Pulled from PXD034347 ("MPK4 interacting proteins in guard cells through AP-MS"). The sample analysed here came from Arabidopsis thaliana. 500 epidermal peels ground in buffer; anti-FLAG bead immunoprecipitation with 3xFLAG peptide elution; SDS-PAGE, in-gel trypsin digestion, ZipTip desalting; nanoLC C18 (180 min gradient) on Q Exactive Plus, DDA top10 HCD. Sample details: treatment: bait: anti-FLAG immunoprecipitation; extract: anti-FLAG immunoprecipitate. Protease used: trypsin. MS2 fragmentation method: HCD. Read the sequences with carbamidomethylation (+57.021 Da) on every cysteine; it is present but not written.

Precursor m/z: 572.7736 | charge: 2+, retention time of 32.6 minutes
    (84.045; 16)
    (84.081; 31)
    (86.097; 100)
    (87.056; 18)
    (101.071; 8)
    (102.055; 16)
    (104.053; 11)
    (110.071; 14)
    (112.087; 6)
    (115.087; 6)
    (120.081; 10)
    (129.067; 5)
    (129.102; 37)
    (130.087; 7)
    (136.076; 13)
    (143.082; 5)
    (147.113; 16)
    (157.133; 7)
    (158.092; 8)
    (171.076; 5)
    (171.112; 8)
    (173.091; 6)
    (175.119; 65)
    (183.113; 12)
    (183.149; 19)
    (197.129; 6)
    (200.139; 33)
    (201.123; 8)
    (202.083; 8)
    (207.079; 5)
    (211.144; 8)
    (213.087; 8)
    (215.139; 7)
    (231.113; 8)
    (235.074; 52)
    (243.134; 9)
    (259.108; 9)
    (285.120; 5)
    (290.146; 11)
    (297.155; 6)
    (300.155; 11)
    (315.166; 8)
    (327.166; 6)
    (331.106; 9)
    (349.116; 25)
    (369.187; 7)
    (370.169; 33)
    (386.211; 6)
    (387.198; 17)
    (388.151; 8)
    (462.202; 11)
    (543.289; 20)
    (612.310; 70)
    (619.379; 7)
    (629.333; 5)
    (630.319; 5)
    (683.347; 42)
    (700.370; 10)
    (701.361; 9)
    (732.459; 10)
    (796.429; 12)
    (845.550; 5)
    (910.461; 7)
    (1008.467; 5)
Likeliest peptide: M(+15.99)SNLAS(-18.01)GVPDR [probable, 90%]
PTMs: oxidation on M1 and dehydration on S6; Monoisotopic mass: 1143.5343 Da; Mass error: -1.4 ppm; Matched intensity: 58%; Measured neutral mass: 1143.533 Da
Fragment ions: immonium L/I (86.097); immonium N (87.056); immonium M (104.053); immonium R-NH3 (112.087); y1-NH3 (158.092); b2-CH4SO (171.076); y1 (175.119); internal VP (197.129); internal SN (202.083); a2 (207.079); internal PD (213.087); b2 (235.074); b3-CH4SO (285.120); y2 (290.146); internal AS(-18.01)GV (297.155); internal SNL (315.166); b3-H2O (331.106); b3 (349.116); y3-H2O (369.187); y3-NH3 (370.169); y3 (387.198); b4 (462.202); y5 (543.289); y6 (612.310); y7 (683.347); y8 (796.429)